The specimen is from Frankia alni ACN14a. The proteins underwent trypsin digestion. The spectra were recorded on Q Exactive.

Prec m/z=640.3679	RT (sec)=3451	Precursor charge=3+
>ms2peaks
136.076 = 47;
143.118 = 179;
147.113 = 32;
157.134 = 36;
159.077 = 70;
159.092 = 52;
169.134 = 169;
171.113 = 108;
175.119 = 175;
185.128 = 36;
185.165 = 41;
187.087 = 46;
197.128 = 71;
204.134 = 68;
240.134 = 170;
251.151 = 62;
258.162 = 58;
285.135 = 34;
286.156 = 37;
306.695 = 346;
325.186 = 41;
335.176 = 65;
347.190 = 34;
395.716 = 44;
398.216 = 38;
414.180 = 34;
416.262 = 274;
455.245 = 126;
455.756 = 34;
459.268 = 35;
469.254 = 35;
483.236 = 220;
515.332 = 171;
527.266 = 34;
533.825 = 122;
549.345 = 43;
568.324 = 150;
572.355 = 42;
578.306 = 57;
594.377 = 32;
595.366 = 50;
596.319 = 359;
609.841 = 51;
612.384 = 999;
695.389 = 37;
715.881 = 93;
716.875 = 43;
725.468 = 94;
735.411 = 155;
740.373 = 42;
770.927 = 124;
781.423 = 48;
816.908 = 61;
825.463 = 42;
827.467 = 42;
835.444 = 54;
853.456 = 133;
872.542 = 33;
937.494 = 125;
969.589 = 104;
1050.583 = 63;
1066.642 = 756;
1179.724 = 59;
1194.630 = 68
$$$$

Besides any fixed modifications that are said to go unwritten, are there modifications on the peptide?
Nope.

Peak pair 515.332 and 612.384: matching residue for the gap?
gap=97.052; residue=proline (P); residue mass=97.053

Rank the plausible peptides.
ASVPTFHLPPFLPVGALR
Est. probability: 0.99

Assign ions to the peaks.
157.134: int. AL-CO, 159.077: b2, 169.134: int. VP-CO, 175.119: y1, 185.128: int. AL, 197.128: int. VP, 240.134: b3-H2O, 251.151: int. HL, 285.135: int. FH, 306.695: y6 2+, 325.186: int. PVGA, 398.216: int. FHL, 416.262: y4, 483.236: int. PTFH, 515.332: y5, 533.825: y10 2+, 596.319: int. PTFHL, 612.384: y6, 725.468: y7, 740.373: b7, 825.463: a8, 835.444: b8-H2O, 853.456: b8, 872.542: y8, 969.589: y9, 1066.642: y10, 1179.724: y11, 1194.630: b11

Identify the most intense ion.
Assignment for m/z 612.384: y6, i.e. the last 6 residues (PVGALR), charge 1+.

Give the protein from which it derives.
Glycosyltransferase (FRAAL6265, Q0RCD7), residues 196 to 213.

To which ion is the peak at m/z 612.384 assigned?
The peak at m/z 612.384 comes from y6, that is, the last 6 residues (PVGALR), charge 1+.

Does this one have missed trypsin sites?
There are none.